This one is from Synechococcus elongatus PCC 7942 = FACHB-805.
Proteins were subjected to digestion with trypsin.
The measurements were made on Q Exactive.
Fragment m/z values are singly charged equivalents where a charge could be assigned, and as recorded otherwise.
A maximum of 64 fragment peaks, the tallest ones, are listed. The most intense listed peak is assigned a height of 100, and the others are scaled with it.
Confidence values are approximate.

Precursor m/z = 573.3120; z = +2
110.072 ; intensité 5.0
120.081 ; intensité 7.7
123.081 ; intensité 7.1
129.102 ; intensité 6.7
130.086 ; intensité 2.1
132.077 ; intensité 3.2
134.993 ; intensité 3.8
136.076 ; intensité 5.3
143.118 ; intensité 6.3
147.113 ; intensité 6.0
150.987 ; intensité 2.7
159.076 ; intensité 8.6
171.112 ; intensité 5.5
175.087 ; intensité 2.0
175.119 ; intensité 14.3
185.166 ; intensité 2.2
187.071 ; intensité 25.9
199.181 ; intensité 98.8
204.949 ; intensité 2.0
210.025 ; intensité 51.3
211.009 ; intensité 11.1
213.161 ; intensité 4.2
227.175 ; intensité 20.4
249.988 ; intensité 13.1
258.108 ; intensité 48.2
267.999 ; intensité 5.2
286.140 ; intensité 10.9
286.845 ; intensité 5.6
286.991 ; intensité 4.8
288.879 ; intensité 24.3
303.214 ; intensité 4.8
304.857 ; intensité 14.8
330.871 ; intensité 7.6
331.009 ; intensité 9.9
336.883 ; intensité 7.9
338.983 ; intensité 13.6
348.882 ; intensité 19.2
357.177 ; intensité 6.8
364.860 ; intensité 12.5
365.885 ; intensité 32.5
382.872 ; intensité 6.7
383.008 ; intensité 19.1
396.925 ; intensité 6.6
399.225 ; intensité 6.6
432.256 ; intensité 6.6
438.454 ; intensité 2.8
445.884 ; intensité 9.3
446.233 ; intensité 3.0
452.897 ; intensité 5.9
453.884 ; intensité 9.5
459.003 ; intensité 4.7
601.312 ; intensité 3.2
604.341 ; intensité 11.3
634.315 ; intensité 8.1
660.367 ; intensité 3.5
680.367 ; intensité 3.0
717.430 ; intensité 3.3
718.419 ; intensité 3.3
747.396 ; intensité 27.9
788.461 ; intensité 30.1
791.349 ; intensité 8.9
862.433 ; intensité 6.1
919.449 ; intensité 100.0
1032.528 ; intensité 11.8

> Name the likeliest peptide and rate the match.
IIGDLSDREK, very strong

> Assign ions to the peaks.
129.10 y1-H2O | 130.09 y1-NH3 | 147.11 y1 | 199.18 a2 | 227.18 b2 | 286.14 internal IGD | 399.23 b4 | 432.26 y3 | 634.32 y5 | 747.40 y6 | 862.43 y7 | 919.45 y8 | 1032.53 y9

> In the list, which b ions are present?
b2 and b4.

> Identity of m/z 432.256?
Identity of m/z 432.256: y3 - the last 3 residues (REK), charge 1+.

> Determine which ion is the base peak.
m/z 919.449, ion y8, the last 8 residues (GDLSDREK), charge 1+.